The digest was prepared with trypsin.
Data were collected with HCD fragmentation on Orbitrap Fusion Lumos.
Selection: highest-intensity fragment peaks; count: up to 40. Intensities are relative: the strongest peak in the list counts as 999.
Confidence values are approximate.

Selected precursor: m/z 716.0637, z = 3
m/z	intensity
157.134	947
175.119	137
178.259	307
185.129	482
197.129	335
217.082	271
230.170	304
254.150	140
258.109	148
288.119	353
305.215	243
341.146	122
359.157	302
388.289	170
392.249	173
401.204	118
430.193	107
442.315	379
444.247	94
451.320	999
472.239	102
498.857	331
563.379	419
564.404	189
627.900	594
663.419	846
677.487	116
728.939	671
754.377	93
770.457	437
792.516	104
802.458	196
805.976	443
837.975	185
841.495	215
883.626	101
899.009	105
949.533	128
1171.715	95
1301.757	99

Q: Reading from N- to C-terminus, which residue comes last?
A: Lysine (K)

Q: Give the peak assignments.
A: y1 +K[TMTpro] at 451.320, y2 +K[TMTpro] at 883.626, y2++ at 442.315, y3++ +L at 498.857, y4++ +E at 563.379, y5++ +E at 627.900, y6++ +A at 663.419, y7++ +M at 728.939, y8++ +M[Oxidation] at 802.458, y9++ +A at 837.975, b2 +AI at 185.129, b4 +TD at 401.204, b5 +A at 472.239, y8-CH4SO++ at 770.457, y9-CH4SO++ at 805.976, a2 at 157.134, a5 at 444.247, internal TD at 217.082, internal DAA at 258.109, internal TDA at 288.119, internal TDAA at 359.157, whole tag at 305.215

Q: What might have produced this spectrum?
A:
1) AITDAAM[Oxidation]MAEELK[TMTpro]K[TMTpro]: strong, 95%

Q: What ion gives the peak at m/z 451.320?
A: Peak at m/z 451.320, assigned y1: the last residue (K), charge 1+.

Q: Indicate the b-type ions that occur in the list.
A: b2, b4 and b5.

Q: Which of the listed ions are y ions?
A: y1, y2, y3, y4, y5, y6, y7, y8 and y9.

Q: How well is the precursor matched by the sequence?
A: +1.0 ppm, based on a calculated m/z of 716.0630.